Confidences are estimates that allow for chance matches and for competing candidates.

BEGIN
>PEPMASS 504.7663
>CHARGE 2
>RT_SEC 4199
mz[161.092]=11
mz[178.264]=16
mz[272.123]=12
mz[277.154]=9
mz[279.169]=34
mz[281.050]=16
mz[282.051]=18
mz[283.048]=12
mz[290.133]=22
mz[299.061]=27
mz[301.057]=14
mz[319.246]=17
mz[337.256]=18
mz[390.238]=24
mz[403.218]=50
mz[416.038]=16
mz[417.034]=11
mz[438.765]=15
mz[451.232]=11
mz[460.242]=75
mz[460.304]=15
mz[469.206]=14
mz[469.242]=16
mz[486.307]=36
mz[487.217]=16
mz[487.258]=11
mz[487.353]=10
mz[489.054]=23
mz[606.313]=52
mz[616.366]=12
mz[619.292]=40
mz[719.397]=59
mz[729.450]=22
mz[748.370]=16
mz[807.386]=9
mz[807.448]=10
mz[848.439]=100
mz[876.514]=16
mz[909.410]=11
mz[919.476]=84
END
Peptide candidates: {"YLISELEAA": "99%"}
PTMs: none; Elemental formula: C46H73N9O16; Share of listed intensity explained: 46%; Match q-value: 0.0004; Source protein: Protein FAM98A (FAM98A, Q8NCA5); Precursor neutral mass: 1007.518 Da; Order not shown by the fragments: Y1-L2, S4-E5
Peaks accounted for: 161.092 is y(2) | 290.133 is y(3) | 403.218 is y(4) | 619.292 is y(6) | 277.154 is b(2) | 390.238 is b(3) | 606.313 is b(5) | 719.397 is b(6) | 848.439 is b(7) | 919.476 is b(8) | 272.123 is y(3)-H2O

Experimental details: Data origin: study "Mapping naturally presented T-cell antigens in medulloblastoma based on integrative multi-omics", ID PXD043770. The sample originates from Homo sapiens. The sample: material: brain tumor tissue; clinical group: medulloblastoma; extract: HLA class I immunoprecipitation (W6/32). Protease treatment was omitted before the peptides were measured. Which instrument and fragmentation? Orbitrap Fusion Lumos and CID.